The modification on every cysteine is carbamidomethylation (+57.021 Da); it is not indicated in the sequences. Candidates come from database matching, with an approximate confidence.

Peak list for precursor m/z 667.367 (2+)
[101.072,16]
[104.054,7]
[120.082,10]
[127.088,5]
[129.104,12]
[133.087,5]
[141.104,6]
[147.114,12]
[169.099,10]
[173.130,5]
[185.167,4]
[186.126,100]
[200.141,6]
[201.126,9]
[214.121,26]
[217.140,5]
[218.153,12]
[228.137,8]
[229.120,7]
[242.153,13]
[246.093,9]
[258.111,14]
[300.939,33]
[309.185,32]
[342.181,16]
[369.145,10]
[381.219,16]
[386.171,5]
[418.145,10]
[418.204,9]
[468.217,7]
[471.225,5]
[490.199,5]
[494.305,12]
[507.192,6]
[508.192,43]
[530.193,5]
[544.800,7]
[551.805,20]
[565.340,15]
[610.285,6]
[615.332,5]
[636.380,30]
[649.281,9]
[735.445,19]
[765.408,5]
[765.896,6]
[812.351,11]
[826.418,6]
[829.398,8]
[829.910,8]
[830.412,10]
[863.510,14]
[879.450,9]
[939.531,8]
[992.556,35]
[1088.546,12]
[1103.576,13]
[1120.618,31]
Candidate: NVQEQVAALYAK
Assignment confidence: 0.99
Matched intensity: 57%
Bond coverage: 10 of 11
Precursor neutral mass: 1332.719 Da
Stretches of unproven order: N1-V2
Annotation: 101.072 is imm. Q; 129.104 is y(1)-H2O; 147.114 is y(1); 186.126 is a(2); 200.141 is y(2)-H2O; 201.126 is y(2)-NH3; 214.121 is b(2); 218.153 is y(2); 228.137 is int VQ; 242.153 is int VAA; 258.111 is int QE; 342.181 is b(3); 381.219 is y(3); 386.171 is int QEQ; 471.225 is b(4); 494.305 is y(4); 551.805 is y(10)-H2O^2; 565.340 is y(5); 636.380 is y(6); 735.445 is y(7); 863.510 is y(8); 992.556 is y(9); 1103.576 is y(10)-NH3; 1120.618 is y(10)

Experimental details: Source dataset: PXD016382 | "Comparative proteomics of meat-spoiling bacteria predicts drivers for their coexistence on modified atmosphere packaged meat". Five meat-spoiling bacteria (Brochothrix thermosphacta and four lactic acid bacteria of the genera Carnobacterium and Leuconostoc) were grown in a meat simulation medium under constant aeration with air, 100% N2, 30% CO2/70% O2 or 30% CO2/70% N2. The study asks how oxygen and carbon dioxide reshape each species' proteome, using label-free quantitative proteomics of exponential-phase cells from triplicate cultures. The enzyme used for digestion was trypsin. Mass spectrometer Q Exactive HF-X, fragmentation HCD.